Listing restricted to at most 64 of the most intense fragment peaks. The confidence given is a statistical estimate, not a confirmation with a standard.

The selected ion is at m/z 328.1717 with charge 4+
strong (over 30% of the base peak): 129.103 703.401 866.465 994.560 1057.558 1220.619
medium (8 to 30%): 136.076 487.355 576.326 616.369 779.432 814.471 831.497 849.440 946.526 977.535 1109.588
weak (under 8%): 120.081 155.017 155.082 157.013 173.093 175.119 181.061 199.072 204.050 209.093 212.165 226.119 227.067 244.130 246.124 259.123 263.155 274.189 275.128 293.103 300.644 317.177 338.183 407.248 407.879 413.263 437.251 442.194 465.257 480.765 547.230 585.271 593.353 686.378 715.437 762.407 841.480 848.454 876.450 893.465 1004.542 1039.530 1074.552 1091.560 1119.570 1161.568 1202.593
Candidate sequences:
  AEDKSWRVRY: 99%
PTMs: none | Molecular formula: C58H88N18O17 | Bond coverage: 7 of 9 | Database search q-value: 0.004 | Neutral mass: 1308.658 Da
What each peak is:
- 136.076: Y immonium
- 173.093: a2
- 244.130: int(DK)
- 338.183: y2
- 437.251: y3
- 576.326: y4-17
- 593.353: y4
- 762.407: y5-17
- 779.432: y5
- 848.454: y6-18
- 849.440: y6-17
- 866.465: y6
- 977.535: y7-17
- 994.560: y7
- 1109.588: y8
- 1220.619: y9-18

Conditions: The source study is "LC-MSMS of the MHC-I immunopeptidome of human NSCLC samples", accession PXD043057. Sample from Homo sapiens. Sample details: material: lung tumor tissue; clinical group: non-small cell lung carcinoma; extract: MHC class I immunoprecipitation (W6/32), eluted peptides. Measurement was carried out with no protease digestion. The spectra were recorded on orbitrap.